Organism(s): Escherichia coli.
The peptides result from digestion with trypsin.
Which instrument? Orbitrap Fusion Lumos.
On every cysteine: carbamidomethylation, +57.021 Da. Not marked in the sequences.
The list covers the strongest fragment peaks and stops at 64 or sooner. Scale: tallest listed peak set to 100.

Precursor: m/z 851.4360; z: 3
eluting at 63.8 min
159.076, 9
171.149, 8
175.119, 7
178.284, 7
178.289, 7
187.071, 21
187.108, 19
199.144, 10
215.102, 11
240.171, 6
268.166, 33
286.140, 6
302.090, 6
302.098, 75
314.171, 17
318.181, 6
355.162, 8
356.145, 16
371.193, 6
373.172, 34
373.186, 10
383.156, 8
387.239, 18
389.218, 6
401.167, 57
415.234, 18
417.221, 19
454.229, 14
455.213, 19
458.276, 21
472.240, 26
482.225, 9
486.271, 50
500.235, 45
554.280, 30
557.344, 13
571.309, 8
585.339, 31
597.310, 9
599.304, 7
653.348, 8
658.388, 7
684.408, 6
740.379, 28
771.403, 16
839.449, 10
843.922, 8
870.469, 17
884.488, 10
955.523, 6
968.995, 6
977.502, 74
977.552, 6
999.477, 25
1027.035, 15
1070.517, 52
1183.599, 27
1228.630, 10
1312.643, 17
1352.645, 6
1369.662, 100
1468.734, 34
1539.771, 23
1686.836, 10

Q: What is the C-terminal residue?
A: R, that is, arginine.

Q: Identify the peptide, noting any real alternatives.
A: GEDVVVPGLFAVGEIACVSVHGANR
Estimated confidence: very high

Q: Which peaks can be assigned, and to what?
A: 1369.66 y13, 302.10 b3, 977.50 y19 2+, 401.17 b4, 1070.52 y10, 486.27 int PGLFA, 500.24 b5, 1468.73 y14, 373.17 a4, 268.17 int PGL, 585.34 int PGLFAV, 554.28 y5, 740.38 y7, 1183.60 y11, 472.24 a5, 999.48 y9, 1539.77 y15, 187.07 b2, 417.22 y4, 187.11 int VS, 415.23 int PGLF, 314.17 int DVV, 1312.64 y12, 1027.04 y20 2+, 215.10 int DV, 1686.84 y16, 199.14 int VV, 839.45 y8, 482.23 b5-H2O, 159.08 a2, 571.31 a6, 843.92 y16 2+, 653.35 y6, 383.16 b4-H2O, 171.15 int VV-CO, 599.30 b6, 175.12 y1, 1352.65 y13-NH3, 286.14 int VGE, 969.00 y19-NH3 2+, 389.22 int GLFA, 371.19 int GEIA, 318.18 int GLF

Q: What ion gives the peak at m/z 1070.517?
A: m/z: 1070.517 | Ion: y10 | Description: the last 10 residues (ACVSVHGANR), charge 1+